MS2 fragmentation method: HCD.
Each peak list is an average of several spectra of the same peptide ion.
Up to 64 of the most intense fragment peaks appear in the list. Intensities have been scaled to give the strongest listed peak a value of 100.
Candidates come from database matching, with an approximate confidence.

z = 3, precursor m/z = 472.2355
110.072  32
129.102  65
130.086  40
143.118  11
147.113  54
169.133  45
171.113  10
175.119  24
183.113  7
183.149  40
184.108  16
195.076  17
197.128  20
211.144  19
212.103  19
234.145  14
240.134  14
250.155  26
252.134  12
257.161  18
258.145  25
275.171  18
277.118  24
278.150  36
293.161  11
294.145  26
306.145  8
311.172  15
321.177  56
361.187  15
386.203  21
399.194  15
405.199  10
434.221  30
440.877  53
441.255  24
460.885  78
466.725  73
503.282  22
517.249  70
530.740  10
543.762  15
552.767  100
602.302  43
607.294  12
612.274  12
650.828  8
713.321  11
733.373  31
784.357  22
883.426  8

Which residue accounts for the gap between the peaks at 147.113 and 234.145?
Spacing 87.032 -> serine (S), residue mass 87.032.

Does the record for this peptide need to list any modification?
No reportable modification.

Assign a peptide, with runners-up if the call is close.
NPVATGERGPDSSK (prob. 0.99)

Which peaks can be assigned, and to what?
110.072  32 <?>
129.102  65 <y1-H2O>
130.086  40 <y1-NH3>
143.118  11 <internal-VA-CO>
147.113  54 <y1>
169.133  45 <internal-PV-CO>
171.113  10 <internal-VA>
175.119  24 <?>
183.113  7 <?>
183.149  40 <?>
184.108  16 <a2>
195.076  17 <b2-NH3>
197.128  20 <internal-PV>
211.144  19 <?>
212.103  19 <b2>
234.145  14 <y2>
240.134  14 <?>
250.155  26 <?>
252.134  12 <?>
257.161  18 <?>
258.145  25 <?>
275.171  18 <?>
277.118  24 <?>
278.150  36 <?>
293.161  11 <b3-H2O>
294.145  26 <b3-NH3>
306.145  8 <?>
311.172  15 <b3>
321.177  56 <y3>
361.187  15 <?>
386.203  21 <?>
399.194  15 <?>
405.199  10 <?>
434.221  30 <y13³⁺>
440.877  53 <?>
441.255  24 <?>
460.885  78 <?>
466.725  73 <y9²⁺>
503.282  22 <?>
517.249  70 <y10²⁺>
530.740  10 <?>
543.762  15 <y11-H2O²⁺>
552.767  100 <y11²⁺>
602.302  43 <y12²⁺>
607.294  12 <?>
612.274  12 <?>
650.828  8 <y13²⁺>
713.321  11 <?>
733.373  31 <?>
784.357  22 <?>
883.426  8 <?>